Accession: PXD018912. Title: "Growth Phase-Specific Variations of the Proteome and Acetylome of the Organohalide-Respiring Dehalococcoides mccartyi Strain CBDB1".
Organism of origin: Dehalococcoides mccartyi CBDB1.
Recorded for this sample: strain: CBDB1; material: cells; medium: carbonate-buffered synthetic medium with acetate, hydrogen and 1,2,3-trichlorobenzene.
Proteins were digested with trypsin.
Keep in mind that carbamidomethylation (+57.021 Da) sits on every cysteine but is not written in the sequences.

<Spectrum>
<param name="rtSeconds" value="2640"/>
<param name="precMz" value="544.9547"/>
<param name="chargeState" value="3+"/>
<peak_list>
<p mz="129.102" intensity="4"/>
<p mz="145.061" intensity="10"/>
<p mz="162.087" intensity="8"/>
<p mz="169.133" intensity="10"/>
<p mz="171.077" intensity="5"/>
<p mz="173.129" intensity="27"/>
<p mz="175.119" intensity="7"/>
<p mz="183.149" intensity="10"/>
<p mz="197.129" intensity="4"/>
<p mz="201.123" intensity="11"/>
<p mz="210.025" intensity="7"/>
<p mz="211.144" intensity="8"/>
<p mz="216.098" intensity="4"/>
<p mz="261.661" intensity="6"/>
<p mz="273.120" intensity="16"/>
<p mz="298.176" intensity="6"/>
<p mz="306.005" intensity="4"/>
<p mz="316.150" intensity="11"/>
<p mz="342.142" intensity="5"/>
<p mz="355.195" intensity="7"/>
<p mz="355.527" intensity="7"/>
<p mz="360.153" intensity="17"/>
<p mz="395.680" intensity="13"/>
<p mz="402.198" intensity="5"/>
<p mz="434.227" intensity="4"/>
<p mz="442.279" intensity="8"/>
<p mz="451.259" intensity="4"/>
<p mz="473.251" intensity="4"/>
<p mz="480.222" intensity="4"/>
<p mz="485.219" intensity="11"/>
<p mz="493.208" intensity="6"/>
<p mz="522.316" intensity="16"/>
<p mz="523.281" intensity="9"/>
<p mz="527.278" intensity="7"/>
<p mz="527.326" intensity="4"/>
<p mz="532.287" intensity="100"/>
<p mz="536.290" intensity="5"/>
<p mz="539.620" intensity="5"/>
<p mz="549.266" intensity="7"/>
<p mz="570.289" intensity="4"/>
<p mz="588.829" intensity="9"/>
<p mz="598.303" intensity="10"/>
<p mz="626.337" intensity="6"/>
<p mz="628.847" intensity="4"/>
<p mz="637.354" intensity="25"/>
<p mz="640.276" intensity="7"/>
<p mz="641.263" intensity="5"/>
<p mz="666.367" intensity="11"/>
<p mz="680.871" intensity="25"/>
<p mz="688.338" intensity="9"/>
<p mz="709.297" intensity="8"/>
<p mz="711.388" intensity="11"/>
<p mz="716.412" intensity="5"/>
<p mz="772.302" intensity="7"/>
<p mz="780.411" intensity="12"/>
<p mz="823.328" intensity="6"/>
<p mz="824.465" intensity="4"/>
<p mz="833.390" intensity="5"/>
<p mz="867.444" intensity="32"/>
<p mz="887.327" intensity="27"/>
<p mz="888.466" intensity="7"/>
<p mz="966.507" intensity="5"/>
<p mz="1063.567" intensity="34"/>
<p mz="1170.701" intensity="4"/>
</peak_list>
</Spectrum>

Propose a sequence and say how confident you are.
SGQSPLPVSNGSPHIR
Confidence in the match: 99%

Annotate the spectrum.
145.061 -> b2; 169.133 -> internal-PV-CO; 175.119 -> y1; 183.149 -> internal-PL-CO; 197.129 -> internal-PV; 211.144 -> internal-PL; 216.098 -> internal-QS; 261.661 -> y4++; 273.120 -> b3; 298.176 -> internal-SPL; 342.142 -> b4-H2O; 360.153 -> b4; 434.227 -> y8++; 522.316 -> y4; 523.281 -> y10-H2O++; 532.287 -> y10++; 570.289 -> b6; 588.829 -> y11++; 628.847 -> y12-NH3++; 637.354 -> y12++; 666.367 -> y6; 680.871 -> y13++; 780.411 -> y7; 867.444 -> y8; 966.507 -> y9; 1063.567 -> y10

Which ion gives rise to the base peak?
The signal at m/z 532.287 corresponds to y10++, namely the last 10 residues (PVSNGSPHIR), charge 2+.